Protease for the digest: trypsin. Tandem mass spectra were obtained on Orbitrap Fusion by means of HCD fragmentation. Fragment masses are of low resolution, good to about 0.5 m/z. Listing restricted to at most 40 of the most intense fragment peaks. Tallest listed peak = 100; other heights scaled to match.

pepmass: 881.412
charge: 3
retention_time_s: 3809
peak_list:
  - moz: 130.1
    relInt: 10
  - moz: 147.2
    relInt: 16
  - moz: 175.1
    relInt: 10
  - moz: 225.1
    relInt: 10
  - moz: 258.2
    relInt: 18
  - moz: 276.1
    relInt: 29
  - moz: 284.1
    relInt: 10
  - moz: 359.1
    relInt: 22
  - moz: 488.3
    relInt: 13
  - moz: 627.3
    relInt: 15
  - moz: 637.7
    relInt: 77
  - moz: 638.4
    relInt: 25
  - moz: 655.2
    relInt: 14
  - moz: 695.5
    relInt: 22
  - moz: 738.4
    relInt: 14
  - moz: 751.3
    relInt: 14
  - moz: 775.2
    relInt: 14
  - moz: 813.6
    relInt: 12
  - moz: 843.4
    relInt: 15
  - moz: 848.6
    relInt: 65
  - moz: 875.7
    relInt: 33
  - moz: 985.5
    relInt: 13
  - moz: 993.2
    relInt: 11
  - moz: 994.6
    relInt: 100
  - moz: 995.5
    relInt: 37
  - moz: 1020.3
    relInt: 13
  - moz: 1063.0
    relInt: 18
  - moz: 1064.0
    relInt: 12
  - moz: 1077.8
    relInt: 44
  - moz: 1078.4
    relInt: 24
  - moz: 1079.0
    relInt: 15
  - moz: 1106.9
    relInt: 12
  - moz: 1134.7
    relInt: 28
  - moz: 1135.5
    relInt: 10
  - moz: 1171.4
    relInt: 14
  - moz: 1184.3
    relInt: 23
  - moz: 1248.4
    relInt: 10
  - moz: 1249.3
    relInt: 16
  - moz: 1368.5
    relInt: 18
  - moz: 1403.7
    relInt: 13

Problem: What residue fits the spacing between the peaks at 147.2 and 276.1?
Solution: The residue matching the gap of 128.9 is glutamate (E), residue mass 129.0.

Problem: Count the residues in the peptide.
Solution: Residue count: 23.

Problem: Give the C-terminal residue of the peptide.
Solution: K, lysine.

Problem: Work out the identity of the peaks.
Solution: y1 +K 147.2 | y2 +E 276.1 | y4 +IV 488.3 | y11^2 637.7 | y12^2 +D 695.5 | y17^2 994.6 | y18^2 +H 1063.0 | y19^2 +S 1106.9 | y19^3 738.4 | y20^2 +E 1171.4 | y22^3 +SV 843.4 | b6 655.2 | b12 1368.5 | b14^2 +TR 813.6 | b18^2 1020.3 | b19^2 +D 1077.8 | b20^2 +I 1134.7 | b21^2 +V 1184.3 | b22^2 +E 1248.4 | y1-NH3 130.1 | y2-H2O 258.2 | y17-H2O^2 985.5 | b3-H2O 284.1 | a2 175.1 | b11^2 or a6 627.3 | parent-H2O^3 875.7

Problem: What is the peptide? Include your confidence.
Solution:
#1 DSVESHPTWVDDTRIDADDIVEK: high, 99%

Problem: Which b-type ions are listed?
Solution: b6, b12, b14, b18, b19, b20, b21 and b22.

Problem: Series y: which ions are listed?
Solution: y1, y2, y4, y11, y12, y17, y18, y19, y20 and y22.